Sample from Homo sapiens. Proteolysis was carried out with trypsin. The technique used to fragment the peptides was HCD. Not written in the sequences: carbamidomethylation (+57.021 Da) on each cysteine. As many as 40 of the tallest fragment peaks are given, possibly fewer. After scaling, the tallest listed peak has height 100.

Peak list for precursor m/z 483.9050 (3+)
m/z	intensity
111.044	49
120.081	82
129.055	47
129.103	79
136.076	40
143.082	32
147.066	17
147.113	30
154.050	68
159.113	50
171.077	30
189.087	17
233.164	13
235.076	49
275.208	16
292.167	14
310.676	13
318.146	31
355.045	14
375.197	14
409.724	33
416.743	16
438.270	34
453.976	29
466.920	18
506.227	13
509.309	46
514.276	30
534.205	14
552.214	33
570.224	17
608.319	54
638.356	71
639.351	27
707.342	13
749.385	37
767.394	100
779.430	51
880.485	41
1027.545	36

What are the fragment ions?
y(1)+ +K at 147.11, y(2)+ +K at 275.21, y(3)+ +Y at 438.27, y(4)+ +A at 509.31, y(5)+ +E at 638.36, y(6)+ +E at 767.39, y(7)+ +I at 880.49, y(8)+ +F at 1027.55, y(8)++ at 514.28, y(10)++ +ST at 608.32, b(2)+ +SM(+15.99) at 235.08, b(5)+ +STF at 570.22, y(1)-H2O+ at 129.10, y(5)-H2O++ at 310.68, y(6)-H2O+ at 749.39, y(6)-H2O++ at 375.20, b(2)-CH4SO+ at 171.08, b(5)-CH4SO+ at 506.23, b(5)-H2O+ at 552.21, ST internal at 189.09, YK internal at 292.17, immonium F at 120.08, immonium Y at 136.08

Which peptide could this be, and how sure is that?
1) SM(+15.99)STFIEEAYKK: near certain

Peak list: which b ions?
b2 and b5.

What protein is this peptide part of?
Centromere protein Q (CENPQ, Q7L2Z9), residues 253 to 264.

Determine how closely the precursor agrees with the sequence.
We calculate m/z 483.9025, so the error is +5.1 ppm.

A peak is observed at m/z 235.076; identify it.
Ion b(2)+ is the peak at m/z 235.076: the first 2 residues (SM), charge 1+.